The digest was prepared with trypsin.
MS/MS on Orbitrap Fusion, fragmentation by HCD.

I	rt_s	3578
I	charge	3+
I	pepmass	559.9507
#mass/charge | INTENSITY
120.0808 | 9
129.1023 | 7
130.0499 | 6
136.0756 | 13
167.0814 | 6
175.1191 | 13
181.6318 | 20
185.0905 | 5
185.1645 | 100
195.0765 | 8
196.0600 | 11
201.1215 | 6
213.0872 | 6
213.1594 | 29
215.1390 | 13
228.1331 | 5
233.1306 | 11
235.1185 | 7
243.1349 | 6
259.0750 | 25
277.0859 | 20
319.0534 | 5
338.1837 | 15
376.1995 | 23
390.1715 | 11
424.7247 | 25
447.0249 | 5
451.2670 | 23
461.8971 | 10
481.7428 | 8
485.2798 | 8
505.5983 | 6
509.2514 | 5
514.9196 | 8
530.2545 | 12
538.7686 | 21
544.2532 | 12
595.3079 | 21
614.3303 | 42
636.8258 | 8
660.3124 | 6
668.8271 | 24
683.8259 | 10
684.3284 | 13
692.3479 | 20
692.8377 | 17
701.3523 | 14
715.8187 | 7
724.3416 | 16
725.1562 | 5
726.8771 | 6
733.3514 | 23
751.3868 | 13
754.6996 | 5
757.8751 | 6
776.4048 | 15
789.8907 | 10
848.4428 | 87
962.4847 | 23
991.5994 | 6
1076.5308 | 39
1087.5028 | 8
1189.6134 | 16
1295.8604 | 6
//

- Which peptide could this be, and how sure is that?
  VLEM[+15.9949]INNPHYLYR
P(correct): 0.99

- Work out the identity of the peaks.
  [(136.0756, "Imm-Y"), (175.1191, "y1"), (185.1645, "a2"), (213.1594, "b2"), (215.1390, "internal-LE-CO"), (228.1331, "internal-IN"), (235.1185, "internal-PH"), (243.1349, "internal-LE"), (259.0750, "internal-EM[+15.9949]-H2O"), (277.0859, "internal-EM[+15.9949]"), (338.1837, "y2"), (376.1995, "y5 2+"), (390.1715, "internal-LEM[+15.9949]"), (424.7247, "y6 2+"), (451.2670, "y3"), (481.7428, "y7 2+"), (530.2545, "y8-NH3 2+"), (538.7686, "y8 2+"), (595.3079, "y9 2+"), (614.3303, "y4"), (636.8258, "y10-CH4SO 2+"), (660.3124, "y10-NH3 2+"), (668.8271, "y10 2+"), (701.3523, "y11-CH4SO 2+"), (724.3416, "y11-H2O 2+"), (733.3514, "y11 2+"), (751.3868, "y5"), (789.8907, "y12 2+"), (848.4428, "y6"), (962.4847, "y7"), (1076.5308, "y8"), (1189.6134, "y9")]

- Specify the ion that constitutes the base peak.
  The ion a2 gives the peak at m/z 185.1645; it corresponds to the first 2 residues (VL), charge 1+, minus CO.

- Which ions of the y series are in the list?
  y1, y2, y3, y4, y5, y6, y7, y8, y9, y10, y11 and y12.

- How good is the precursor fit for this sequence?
  Error in ppm: -2.5 (calculated m/z 559.9521).

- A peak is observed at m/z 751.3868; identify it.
  The identity of the m/z 751.3868 peak is y5: the last 5 residues (HYLYR), charge 1+.